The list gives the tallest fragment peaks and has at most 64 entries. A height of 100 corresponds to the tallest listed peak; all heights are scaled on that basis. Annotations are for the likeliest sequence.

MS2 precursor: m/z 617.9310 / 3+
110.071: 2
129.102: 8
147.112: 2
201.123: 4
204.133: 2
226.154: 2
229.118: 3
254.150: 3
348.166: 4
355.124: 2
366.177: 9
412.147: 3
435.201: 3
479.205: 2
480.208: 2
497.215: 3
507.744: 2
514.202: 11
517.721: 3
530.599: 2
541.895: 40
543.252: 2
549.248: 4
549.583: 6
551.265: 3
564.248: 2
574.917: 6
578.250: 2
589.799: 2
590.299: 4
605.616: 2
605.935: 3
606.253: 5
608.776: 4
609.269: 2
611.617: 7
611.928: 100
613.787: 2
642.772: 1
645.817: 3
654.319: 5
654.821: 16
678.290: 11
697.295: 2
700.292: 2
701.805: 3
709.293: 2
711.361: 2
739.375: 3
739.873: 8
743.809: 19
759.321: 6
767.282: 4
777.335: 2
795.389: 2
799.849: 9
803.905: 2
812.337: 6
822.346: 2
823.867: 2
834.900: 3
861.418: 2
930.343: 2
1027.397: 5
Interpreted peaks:
110.071  imm H
129.102  y1-H2O
147.112  y1
201.123  a2
204.133  y2
226.154  int(KP)
229.118  b2
348.166  b3-H2O
366.177  b3
435.201  y4
479.205  b4-H2O
497.215  b4
514.202  y9 2+
541.895  y14 3+
543.252  b9 2+
574.917  y15 3+
578.250  y10 2+
611.928  precursor-H2O 3+
642.772  y11 2+
678.290  y12 2+
697.295  b6
700.292  b12-H2O 2+
709.293  b12 2+
743.809  y13 2+
767.282  y7
812.337  y14 2+
930.343  y8
1027.397  y9
Call: EVHMAEKPYGC(+57.02)DAC(+57.02)GK (0.99)
Chemical formula: C76H118N22O26S3
Explained intensity: 66%
Cleavages seen: 12 of 15
Observed mass: 1850.771 Da
Order taken from the database: G10-D12, A13-C14

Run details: Recorded for this sample: run type: standard. Fragmentation by HCD. Material: synthetic peptides.